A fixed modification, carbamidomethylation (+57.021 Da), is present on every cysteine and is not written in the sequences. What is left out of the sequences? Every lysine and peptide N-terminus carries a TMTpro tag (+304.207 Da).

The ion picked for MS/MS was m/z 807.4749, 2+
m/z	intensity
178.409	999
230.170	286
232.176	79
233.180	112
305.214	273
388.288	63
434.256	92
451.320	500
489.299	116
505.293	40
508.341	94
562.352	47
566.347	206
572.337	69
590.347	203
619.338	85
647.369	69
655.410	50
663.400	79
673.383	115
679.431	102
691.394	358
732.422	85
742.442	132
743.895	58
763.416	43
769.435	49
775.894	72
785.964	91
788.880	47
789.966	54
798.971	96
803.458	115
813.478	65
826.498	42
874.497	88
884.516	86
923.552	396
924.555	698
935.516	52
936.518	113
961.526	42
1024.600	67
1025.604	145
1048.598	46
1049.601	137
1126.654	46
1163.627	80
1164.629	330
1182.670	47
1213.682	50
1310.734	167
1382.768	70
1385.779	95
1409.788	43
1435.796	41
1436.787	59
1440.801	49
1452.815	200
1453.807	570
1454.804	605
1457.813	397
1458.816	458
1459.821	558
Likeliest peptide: PSTTPFIDK - 0.99
Elemental formula: C62[13C]14H122N12[15N]4O21
Precursor mass error: +1.9 ppm
Matched intensity: 26%
Bonds covered: 7 of 8
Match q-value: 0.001
Protein match: Microtubule-associated protein 4 (MAP4, P27816)
Species: Homo sapiens
Precursor neutral mass: 1612.935 Da
Order not fixed by the main ion series: P1-S2
Annotation:
y1	451.320
y2	566.347
y3	679.431
y4	826.498
y5	923.552
y6	1024.600
b2	489.299
b3	590.347
b4	691.394
b6	935.516
b7	1048.598
b8	1163.627
b3-18	572.337
b4-18	673.383
a3	562.352
a4	663.400
cleaved tag	305.214

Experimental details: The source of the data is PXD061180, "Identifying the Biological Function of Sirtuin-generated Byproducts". Material from Homo sapiens was analysed. Sample details: strain: HCT116; material: cell lysate; extract: soluble fraction after 48-58 °C heat gradient; multiplexed treatments: water control, O-acetyl-ADP-ribose, ADP-ribose, nicotinamide, NAD, AMP (1 mM each). Enzyme used for proteolysis: trypsin. Acquisition: HCD on Orbitrap Fusion Lumos.